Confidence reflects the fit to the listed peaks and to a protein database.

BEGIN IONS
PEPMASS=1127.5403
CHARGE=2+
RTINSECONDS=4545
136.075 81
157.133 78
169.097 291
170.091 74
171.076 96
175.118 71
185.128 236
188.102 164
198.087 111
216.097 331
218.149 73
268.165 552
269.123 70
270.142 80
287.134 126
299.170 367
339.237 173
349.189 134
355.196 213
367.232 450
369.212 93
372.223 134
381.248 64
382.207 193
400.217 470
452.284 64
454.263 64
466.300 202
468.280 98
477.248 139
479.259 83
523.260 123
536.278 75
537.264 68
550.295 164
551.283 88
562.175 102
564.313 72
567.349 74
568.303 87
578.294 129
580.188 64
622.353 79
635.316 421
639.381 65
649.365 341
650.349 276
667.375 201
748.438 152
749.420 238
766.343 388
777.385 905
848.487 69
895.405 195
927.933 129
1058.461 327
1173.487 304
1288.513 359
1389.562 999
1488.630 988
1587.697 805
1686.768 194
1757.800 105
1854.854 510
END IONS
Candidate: LANTPAVVVTDDYEMGTQMAK
Confidence: firm
PTMs: none | Precursor mass error: +0.1 ppm | Matched intensity: 81% | Bond coverage: 17 of 20 | Source protein: Chaperone protein HtpG (htpG, P22359) | Observed mass: 2253.066 Da
Explained peaks: imm(Y) = 136.08, a2 = 157.13, int PA = 169.10, b2 = 185.13, int NT-28 = 188.10, int NT-18 = 198.09, int NT = 216.10, y2 = 218.15, int PAV = 268.17, int ANT-18 = 269.12, int TPA = 270.14, int ANT = 287.13, b3 = 299.17, y3 = 349.19, int PAVV = 367.23, int TPAV = 369.21, a4 = 372.22, b4-18 = 382.21, b4 = 400.22, int PAVVV = 466.30, y4 = 477.25, b5-18 = 479.26, b6-18 = 550.30, b6-17 = 551.28, int PAVVVT = 567.35, b6 = 568.30, y5 = 578.29, y6 = 635.32, a7 = 639.38, b7-18 = 649.37, b7-17 = 650.35, b7 = 667.38, b8-18 = 748.44, b8-17 = 749.42, b9-17 = 848.49, y8 = 895.41, y17^2+ = 927.93, y9 = 1058.46, y10 = 1173.49, y11 = 1288.51, y12 = 1389.56, y13 = 1488.63, y14 = 1587.70, y15 = 1686.77, y16 = 1757.80, y17 = 1854.85

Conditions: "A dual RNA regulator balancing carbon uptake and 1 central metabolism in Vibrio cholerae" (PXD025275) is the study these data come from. Source organism: Vibrio cholerae O1 biovar El Tor str. N16961. Sample conditions: material: cell lysate immunoprecipitate; genotype: wild type with SPA-tagged vcdP over-expression plasmid; treatment: anti-FLAG pull-down; medium: LB; time: mid-log phase. Peptides were generated by digestion with trypsin. The measurements used Q Exactive Plus as the mass spectrometer and HCD for fragmentation.